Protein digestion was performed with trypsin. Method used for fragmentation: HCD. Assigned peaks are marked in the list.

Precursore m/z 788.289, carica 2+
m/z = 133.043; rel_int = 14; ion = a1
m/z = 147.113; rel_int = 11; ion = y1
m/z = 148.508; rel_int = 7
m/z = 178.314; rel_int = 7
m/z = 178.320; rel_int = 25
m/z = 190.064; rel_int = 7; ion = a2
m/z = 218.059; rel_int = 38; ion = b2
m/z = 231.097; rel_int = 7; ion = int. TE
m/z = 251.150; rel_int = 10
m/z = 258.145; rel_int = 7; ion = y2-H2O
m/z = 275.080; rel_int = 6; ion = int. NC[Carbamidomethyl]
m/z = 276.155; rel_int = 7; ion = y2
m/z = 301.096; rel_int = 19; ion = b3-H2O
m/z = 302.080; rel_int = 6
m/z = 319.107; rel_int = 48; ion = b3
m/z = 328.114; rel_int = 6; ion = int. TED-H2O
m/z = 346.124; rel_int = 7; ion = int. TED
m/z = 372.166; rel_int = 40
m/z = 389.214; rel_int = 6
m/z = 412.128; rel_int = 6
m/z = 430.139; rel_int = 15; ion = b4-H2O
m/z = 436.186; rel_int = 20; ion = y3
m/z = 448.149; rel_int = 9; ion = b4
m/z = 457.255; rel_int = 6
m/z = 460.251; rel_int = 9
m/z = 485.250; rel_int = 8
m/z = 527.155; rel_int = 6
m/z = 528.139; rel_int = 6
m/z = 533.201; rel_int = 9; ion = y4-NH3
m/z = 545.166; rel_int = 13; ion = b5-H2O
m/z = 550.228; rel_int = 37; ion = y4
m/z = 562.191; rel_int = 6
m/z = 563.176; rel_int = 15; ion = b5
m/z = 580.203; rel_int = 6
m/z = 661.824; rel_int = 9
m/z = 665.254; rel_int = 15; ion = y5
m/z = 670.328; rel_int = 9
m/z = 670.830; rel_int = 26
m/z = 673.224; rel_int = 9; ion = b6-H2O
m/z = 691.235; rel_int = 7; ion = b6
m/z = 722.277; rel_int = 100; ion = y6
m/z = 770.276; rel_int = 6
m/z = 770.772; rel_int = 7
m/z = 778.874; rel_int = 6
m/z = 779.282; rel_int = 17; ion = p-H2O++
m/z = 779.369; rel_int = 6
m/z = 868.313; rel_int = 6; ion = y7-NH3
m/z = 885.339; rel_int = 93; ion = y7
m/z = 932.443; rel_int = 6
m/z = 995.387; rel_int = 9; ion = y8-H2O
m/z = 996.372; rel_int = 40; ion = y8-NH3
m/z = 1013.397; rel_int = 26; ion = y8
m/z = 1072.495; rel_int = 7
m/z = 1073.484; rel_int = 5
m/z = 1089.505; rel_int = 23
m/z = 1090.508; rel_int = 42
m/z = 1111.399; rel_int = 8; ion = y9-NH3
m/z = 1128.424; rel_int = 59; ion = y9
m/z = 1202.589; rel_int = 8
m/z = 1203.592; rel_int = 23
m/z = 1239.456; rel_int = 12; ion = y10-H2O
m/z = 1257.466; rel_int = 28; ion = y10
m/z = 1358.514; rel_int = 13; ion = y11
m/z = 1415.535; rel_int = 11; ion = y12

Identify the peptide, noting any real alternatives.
{"C[Carbamidomethyl]GTEDQYGDNC[Carbamidomethyl]EK": 0.99}

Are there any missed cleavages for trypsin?
None present.

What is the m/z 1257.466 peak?
It is y10 at m/z 1257.466: the last 10 residues (EDQYGDNCEK), charge 1+.

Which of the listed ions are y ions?
y1, y2, y3, y4, y5, y6, y7, y8, y9, y10, y11 and y12.